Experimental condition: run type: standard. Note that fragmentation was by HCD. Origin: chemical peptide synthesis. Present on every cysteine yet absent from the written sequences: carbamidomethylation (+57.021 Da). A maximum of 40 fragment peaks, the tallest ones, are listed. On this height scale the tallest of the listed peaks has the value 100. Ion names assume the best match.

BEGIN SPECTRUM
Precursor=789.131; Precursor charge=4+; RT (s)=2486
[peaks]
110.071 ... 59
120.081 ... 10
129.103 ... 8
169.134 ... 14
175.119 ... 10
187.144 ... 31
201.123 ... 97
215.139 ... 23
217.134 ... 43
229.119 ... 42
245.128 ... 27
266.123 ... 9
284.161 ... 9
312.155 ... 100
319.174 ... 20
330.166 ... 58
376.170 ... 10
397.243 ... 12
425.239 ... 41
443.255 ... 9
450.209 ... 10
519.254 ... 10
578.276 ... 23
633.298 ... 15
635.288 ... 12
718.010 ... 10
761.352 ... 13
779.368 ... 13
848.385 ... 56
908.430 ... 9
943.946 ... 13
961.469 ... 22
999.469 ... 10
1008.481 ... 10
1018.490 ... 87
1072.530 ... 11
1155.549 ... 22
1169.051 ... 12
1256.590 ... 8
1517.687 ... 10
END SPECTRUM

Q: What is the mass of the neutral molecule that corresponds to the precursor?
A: In daltons, 3152.495, from (m/z − 1.00728) × 4.

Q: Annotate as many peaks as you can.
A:
110.07: imm H
120.08: imm F
175.12: y1
187.14: int. LT-28
201.12: a2
215.14: int. LT
217.13: int. PF-28
229.12: b2
245.13: int. PF
266.12: int. HQ
312.16: b3-18
319.17: y3
330.17: b3
376.17: int. MPF
425.24: b4-18
443.26: b4
450.21: int. PSHQ
519.25: y5
578.28: y11^2+
633.30: y6
635.29: int. PSHQAN
718.01: y21^3+
761.35: y7
779.37: y23^3+
848.39: y8
908.43: y18^2+
943.95: y19^2+
961.47: y9
999.47: y20-17^2+
1018.49: y10
1155.55: y11
1256.59: y12
1517.69: y15

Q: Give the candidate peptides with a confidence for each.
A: DLTLMPFPSHQANLASSSTHGISQNAESGR (prob. 99%)

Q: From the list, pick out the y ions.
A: y1, y3, y5, y6, y7, y8, y9, y10, y11, y12, y15, y18, y19, y21 and y23.